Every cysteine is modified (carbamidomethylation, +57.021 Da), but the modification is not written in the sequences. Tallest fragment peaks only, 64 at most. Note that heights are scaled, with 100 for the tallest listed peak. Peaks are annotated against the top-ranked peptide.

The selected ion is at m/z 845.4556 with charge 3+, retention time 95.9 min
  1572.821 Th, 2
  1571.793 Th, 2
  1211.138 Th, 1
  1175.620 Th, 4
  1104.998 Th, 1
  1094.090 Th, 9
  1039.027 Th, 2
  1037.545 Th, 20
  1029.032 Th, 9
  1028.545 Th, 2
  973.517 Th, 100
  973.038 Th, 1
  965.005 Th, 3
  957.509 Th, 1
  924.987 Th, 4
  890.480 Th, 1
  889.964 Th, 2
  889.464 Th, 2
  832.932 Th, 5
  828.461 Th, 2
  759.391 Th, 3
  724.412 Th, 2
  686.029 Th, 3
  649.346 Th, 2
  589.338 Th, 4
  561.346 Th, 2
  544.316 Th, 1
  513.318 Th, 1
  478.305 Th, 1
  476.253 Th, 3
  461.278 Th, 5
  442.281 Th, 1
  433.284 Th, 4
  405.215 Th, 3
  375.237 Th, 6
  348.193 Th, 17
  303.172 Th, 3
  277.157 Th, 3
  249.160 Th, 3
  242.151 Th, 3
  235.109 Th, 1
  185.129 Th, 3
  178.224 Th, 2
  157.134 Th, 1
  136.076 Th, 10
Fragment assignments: 375.24 y3 +LSR; 759.39 y13(2+); 832.93 y14(2+) +F; 889.46 y15(2+) +L; 924.99 y16(2+) +A; 973.52 y17(2+) +P; 1037.55 y18(2+) +Q; 1094.09 y19(2+) +L; 1175.62 y20(2+) +Y; 1211.14 y21(2+) +A; 185.13 b2 +LA; 348.19 b3 +Y; 461.28 b4 +L; 589.34 b5 +Q; 965.01 y17-NH3(2+); 1028.55 y18-H2O(2+); 1029.03 y18-NH3(2+); 957.51 b17-H2O(2+); 157.13 a2; 433.28 a4; 561.35 a5; 235.11 int AY; 242.15 int LQ; 249.16 int YL-CO; 277.16 int YL; 405.22 int YLQ; 476.25 int AYLQ; 136.08 immonium Y; 889.96 y15(2+) isotope
Leading candidate: LAYLQPALFCGLGELRELDLSR (prob. 90%)
PTMs: only the fixed ones | Error: +3.4 ppm | Intensity explained: 89% | Backbone bonds with an ion: 10 of 21 | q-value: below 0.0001 | Order not fixed by the main ion series: C10-D19, L20-R22

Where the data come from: The protein sample was treated with trypsin for digestion. MS2 spectra: HCD, acquired on Orbitrap Fusion Lumos.